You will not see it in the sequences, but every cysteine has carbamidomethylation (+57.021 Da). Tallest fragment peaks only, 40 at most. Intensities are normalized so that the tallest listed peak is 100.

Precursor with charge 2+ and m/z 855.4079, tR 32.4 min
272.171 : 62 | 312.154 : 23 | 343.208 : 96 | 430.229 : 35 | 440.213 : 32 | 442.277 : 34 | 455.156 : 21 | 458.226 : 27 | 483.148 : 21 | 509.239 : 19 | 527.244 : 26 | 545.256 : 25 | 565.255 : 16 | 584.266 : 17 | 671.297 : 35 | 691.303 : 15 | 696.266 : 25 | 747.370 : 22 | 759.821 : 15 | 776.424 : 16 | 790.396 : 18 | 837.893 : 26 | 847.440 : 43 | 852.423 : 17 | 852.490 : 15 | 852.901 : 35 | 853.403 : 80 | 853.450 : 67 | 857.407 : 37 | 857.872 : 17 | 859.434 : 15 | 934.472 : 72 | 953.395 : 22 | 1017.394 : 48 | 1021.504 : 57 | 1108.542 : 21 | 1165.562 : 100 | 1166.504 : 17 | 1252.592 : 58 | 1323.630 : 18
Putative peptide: ESLGASGSSSGNSFVAPR 0.99
Precursor mass error: -0.2 ppm
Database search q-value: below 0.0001
Neutral mass: 1708.801 Da
Peak assignments:
m/z 272.171: y2
m/z 343.208: y3
m/z 442.277: y4
m/z 847.440: y8
m/z 934.472: y9
m/z 1021.504: y10
m/z 1108.542: y11
m/z 1165.562: y12
m/z 1252.592: y13
m/z 1323.630: y14
m/z 747.370: y16++
m/z 458.226: b5
m/z 545.256: b6
m/z 312.154: b3-H2O
m/z 440.213: b5-H2O
m/z 527.244: b6-H2O
m/z 584.266: b7-H2O
m/z 671.297: b8-H2O
m/z 430.229: a5

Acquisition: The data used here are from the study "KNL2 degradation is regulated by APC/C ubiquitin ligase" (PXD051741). The sample was prepared from Arabidopsis thaliana. Conditions of this sample: extract: IgG bead affinity purification, in-gel tryptic digest. Digest: trypsin. The data come from maXis.